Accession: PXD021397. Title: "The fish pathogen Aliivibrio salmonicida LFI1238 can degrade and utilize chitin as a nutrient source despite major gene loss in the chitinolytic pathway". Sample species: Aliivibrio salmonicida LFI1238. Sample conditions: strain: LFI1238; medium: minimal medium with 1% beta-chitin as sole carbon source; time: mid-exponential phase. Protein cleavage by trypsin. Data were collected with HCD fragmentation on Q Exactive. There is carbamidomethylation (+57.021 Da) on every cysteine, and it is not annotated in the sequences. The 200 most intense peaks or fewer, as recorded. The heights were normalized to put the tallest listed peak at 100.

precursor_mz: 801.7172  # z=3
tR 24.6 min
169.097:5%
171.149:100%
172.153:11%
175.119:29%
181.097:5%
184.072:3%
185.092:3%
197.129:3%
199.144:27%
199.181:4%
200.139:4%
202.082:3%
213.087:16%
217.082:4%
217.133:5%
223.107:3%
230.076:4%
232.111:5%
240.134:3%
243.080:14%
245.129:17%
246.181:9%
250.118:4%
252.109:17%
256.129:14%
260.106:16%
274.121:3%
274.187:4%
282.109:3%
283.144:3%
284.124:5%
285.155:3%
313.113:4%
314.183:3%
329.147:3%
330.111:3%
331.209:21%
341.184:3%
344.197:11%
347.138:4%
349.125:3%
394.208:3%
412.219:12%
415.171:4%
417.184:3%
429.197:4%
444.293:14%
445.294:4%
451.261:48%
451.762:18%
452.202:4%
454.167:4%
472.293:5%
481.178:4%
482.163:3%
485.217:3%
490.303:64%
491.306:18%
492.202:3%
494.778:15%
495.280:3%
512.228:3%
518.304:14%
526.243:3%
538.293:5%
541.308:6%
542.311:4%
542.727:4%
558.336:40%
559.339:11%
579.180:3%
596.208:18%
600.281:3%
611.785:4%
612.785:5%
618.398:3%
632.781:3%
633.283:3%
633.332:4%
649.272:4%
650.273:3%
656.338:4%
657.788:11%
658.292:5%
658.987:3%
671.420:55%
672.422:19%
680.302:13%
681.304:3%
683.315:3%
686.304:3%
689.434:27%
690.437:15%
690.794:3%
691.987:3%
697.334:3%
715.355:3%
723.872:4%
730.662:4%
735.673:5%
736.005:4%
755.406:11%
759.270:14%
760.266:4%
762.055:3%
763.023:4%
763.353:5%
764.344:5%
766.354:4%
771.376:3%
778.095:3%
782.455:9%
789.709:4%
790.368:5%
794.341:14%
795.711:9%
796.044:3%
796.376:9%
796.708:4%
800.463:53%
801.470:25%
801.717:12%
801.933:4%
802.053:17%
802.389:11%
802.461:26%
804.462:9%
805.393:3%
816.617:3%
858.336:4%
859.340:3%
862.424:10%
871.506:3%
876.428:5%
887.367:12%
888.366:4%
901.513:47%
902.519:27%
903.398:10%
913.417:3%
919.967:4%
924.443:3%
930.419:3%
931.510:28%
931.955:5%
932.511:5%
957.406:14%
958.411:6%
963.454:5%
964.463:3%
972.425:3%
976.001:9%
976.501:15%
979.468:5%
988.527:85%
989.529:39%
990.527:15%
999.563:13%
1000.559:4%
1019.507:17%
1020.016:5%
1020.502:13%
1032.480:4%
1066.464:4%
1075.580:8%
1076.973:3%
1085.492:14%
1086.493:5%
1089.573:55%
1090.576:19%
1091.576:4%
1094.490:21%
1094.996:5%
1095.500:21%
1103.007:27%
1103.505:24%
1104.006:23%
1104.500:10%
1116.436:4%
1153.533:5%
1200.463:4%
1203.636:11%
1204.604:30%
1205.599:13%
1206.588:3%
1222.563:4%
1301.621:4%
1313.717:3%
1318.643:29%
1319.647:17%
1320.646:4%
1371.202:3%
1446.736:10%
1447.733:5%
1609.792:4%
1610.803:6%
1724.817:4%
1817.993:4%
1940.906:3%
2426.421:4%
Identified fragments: {"175.119": "y1 +R", "274.187": "y2 +V", "331.209": "y3 +G", "444.293": "y4 +L", "558.336": "y5 +N", "671.420": "y6 +L", "931.510": "y8 +ME", "988.527": "y9 +G", "1089.573": "y10 +T", "1204.604": "y11 +D", "1318.643": "y12 +N", "1446.736": "y13 +K", "723.872": "y13 2+", "1609.792": "y14 +Y", "862.424": "y15 2+ +N", "1103.007": "y19 2+", "735.673": "y19 3+", "199.144": "b2 +VV", "429.197": "b4 +DD", "680.302": "b6 +NH", "794.341": "b7 +N", "957.406": "b8 +Y", "1085.492": "b9 +K", "600.281": "b10 2+ +N", "657.788": "b11 2+ +D", "314.183": "y3-NH3", "541.308": "y5-NH3", "782.455": "y7-H2O", "1301.621": "y12-NH3", "715.355": "y13-NH3 2+", "979.468": "y17-NH3 2+", "1094.490": "y19-NH3 2+", "649.272": "b11-NH3 2+", "171.149": "a2", "795.711": "parent-H2O 3+", "801.717": "parent 3+", "202.082": "internal DN-CO", "217.082": "internal DT", "230.076": "internal DN", "252.109": "internal NH", "285.155": "internal NLG", "415.171": "internal HNY", "481.178": "internal DNHN", "482.163": "internal DDNH", "172.153": "a2 M+1", "445.294": "y4 M+1", "542.311": "y5-NH3 M+1", "559.339": "y5 M+1", "658.292": "b11 2+ M+1", "672.422": "y6 M+1", "681.304": "b6 M+1", "736.005": "y19 3+ M+1", "796.044": "parent-H2O 3+ M+1", "796.376": "parent-H2O 3+ M+2", "796.708": "parent-H2O 3+ M+3", "802.053": "parent 3+ M+1", "802.389": "parent 3+ M+2", "932.511": "y8 M+1", "958.411": "b8 M+1", "989.529": "y9 M+1", "990.527": "y9 M+2", "1086.493": "b9 M+1", "1090.576": "y10 M+1", "1091.576": "y10 M+2", "1094.996": "y19-NH3 2+ M+1", "1103.505": "y19 2+ M+1", "1104.006": "y19 2+ M+2", "1104.500": "y19 2+ M+3", "1205.599": "y11 M+1", "1319.647": "y12 M+1", "1320.646": "y12 M+2", "1447.733": "y13 M+1", "1610.803": "y14 M+1"}
Best hit: VVDDNHNYKNDTGMELNLGVR (secure)
Precursor error: +0.5 ppm
Share of listed intensity explained: 51%
Cleavages seen: 16 of 20
Source protein: Exported protein (VSAL_I2039, B6EHR2)
Location: 101-121
Species: Aliivibrio salmonicida
Neutral mass: 2402.130 Da
Order not shown by the fragments: N5-H6, M14-E15